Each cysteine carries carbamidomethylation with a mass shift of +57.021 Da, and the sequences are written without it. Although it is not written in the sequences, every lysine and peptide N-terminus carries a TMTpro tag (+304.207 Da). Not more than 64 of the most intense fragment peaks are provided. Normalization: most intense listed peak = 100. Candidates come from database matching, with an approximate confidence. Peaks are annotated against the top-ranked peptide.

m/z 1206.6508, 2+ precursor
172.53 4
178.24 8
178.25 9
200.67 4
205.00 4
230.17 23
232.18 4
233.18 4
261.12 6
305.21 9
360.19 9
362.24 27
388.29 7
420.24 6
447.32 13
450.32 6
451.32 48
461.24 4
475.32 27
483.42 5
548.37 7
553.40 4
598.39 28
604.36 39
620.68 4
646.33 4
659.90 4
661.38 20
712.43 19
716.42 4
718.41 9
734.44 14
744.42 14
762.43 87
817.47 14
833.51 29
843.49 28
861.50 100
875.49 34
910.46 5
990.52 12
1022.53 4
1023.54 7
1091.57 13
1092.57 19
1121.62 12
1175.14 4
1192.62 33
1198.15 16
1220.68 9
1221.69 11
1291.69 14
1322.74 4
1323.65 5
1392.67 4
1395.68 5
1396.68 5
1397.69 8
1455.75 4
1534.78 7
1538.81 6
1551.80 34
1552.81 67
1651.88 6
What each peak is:
ion	m/z
y1	451.32
y2	598.39
y3	712.43
y4	875.49
y5	990.52
y6	1091.57
y7	1192.62
y8	1291.69
y10	1551.80
b1	362.24
b2	475.32
b3	604.36
b4	661.38
b5	762.43
b6	861.50
b8	1121.62
b9	1220.68
y10-NH3	1534.78
b5-H2O	744.42
b6-H2O	843.49
a2	447.32
a5	734.44
a6	833.51
parent-NH3^2	1198.15
PY internal	261.12
VPY internal	360.19
TVPY internal	461.24
whole tag	305.21
b9 M+1	1221.69
Peptide: GIEGTVPYVTTDYNFK (confidence 99%)
PTMs: only the fixed ones | Theoretical neutral mass: 2411.2870 Da | Bond coverage: 14 of 15 | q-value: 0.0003 | Protein's organism: Homo sapiens | Residues whose order the peaks leave open: P7-Y8

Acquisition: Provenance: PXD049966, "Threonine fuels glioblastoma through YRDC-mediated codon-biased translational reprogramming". The specimen is from Homo sapiens. The study asks how threonine and the tRNA t6A-modifying enzyme YRDC support elevated translation in glioblastoma stem cells. Proteomes of patient-derived glioblastoma stem cells grown in control or threonine-altered medium were compared using multiplexed TMTpro labelling. Conditions of this sample: strain: GSC456; material: glioblastoma stem cells; health: glioblastoma; fraction: 04. The digest was prepared with trypsin. Mass spectrometer Orbitrap Fusion Lumos, fragmentation HCD.